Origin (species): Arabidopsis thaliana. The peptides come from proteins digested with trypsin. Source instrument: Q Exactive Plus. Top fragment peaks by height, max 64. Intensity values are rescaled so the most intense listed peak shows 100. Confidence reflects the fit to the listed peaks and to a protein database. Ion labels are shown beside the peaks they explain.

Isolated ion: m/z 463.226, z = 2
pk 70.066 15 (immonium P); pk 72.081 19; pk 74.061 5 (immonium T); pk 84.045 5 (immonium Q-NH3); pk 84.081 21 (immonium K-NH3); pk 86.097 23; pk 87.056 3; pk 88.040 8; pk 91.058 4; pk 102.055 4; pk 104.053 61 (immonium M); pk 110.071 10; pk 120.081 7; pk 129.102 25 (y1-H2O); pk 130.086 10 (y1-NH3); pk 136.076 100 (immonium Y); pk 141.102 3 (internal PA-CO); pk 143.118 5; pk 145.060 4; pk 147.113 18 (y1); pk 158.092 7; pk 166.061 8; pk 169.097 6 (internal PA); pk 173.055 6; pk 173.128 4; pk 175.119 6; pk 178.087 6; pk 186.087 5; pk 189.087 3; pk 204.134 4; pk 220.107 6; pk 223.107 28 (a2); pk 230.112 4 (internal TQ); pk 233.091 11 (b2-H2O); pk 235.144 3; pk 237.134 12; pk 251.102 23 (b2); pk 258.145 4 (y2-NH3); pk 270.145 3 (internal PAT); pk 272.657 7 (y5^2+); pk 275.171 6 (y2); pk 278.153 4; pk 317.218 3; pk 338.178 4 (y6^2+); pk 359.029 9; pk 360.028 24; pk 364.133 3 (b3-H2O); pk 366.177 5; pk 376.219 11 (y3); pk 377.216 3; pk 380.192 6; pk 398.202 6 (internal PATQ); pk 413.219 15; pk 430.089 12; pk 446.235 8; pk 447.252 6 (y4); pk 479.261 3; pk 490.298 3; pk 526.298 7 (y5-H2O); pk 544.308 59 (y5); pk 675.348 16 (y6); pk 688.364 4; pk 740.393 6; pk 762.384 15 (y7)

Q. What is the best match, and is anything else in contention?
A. YSMPATQK
Assignment confidence: near certain, 99%

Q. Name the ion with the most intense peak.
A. Ion: immonium Y. m/z: 136.076. Corresponds to the immonium ion of tyrosine.

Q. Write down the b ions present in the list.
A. b2.

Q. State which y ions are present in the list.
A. y1, y2, y3, y4, y5, y6 and y7.

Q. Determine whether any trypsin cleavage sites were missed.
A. It has none.